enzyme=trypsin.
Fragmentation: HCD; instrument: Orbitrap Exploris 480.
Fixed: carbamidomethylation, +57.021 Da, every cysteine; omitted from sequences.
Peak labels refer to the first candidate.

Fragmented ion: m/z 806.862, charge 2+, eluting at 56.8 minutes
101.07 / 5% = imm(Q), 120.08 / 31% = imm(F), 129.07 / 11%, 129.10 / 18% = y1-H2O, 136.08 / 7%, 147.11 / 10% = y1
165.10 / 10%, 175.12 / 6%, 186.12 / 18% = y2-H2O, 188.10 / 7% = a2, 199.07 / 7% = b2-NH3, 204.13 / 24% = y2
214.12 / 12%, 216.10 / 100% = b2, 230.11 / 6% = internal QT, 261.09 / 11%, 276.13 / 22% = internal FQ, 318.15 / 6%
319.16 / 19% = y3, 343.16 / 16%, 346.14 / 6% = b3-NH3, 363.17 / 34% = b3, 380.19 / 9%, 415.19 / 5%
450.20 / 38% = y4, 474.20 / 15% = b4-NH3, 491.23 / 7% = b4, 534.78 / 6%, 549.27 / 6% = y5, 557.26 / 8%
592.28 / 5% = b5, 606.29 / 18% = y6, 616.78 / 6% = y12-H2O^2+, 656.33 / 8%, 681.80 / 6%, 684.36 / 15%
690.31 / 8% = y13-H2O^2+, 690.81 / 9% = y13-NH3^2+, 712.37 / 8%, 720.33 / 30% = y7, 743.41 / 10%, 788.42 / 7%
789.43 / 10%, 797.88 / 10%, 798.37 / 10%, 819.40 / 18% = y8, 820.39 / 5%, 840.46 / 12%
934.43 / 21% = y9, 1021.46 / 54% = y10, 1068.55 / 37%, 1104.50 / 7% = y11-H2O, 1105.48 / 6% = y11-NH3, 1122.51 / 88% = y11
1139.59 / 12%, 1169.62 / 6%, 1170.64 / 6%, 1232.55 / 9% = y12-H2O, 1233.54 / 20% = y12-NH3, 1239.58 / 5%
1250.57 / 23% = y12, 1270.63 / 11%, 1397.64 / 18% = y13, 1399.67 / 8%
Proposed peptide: TNFQTSDVNGVMDGK
Reliability: fairly high, 90%
Other possibilities: n/a
Modified residues: none
Formula: C66H105N19O26S
Bonds covered: 13 of 14
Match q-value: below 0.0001
Protein: Peptide chain release factor 2 (prfB, A0A6N2X4L8)
Residues: 340-354
Residues the ladder does not order: T1-N2
Probably co-isolated: NVEMAPTEVVQMHK (2+), giving b2 214.12 | b3 343.16 | y9 1068.55 | y10 1139.59 | y11 1270.63 | y12 1399.67